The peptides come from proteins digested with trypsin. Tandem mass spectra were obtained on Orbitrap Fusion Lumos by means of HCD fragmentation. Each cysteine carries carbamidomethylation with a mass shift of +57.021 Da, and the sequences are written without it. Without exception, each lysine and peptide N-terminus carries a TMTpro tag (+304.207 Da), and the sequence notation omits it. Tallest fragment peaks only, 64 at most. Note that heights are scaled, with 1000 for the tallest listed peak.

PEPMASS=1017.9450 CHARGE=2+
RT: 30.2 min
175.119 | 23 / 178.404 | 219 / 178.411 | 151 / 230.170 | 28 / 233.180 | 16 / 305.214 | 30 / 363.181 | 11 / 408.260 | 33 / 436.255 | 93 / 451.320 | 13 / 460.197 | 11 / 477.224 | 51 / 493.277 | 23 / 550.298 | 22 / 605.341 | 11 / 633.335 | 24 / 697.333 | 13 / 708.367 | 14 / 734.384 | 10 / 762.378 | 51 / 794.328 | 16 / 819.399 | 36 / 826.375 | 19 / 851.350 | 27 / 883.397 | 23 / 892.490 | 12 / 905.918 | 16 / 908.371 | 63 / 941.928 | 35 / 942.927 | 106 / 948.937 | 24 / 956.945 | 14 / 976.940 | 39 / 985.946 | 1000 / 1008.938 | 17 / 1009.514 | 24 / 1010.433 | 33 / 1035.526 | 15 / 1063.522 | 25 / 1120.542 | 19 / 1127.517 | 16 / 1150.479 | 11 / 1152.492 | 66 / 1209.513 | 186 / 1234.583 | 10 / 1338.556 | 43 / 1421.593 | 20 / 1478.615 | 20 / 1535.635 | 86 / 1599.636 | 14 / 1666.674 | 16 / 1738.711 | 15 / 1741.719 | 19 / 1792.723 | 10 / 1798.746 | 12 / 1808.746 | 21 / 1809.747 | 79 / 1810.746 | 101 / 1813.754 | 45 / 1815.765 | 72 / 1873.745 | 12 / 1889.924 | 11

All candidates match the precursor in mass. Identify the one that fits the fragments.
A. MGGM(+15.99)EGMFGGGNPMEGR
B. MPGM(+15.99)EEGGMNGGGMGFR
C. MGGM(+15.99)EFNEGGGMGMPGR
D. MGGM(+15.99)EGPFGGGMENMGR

D

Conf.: confident, 99%
Peaks accounted for: 175.119 = y1; 305.214 = whole tag; 363.181 = y3; 408.260 = a1; 436.255 = b1; 460.197 = y4-NH3; 477.224 = y4; 493.277 = b2; 550.298 = b3; 633.335 = b4-CH4SO; 697.333 = b4; 762.378 = b5-CH4SO; 794.328 = y7; 819.399 = b6-CH4SO; 826.375 = b5; 851.350 = y8; 883.397 = b6; 908.371 = y9; 985.946 = parent-CH4SO++; 1008.938 = parent-H2O++; 1063.522 = b8-CH4SO; 1120.542 = b9-CH4SO; 1127.517 = b8; 1152.492 = y11; 1209.513 = y12; 1234.583 = b11-CH4SO; 1338.556 = y13; 1421.593 = y14-CH4SO; 1478.615 = y15-CH4SO; 1535.635 = y16-CH4SO; 1599.636 = y16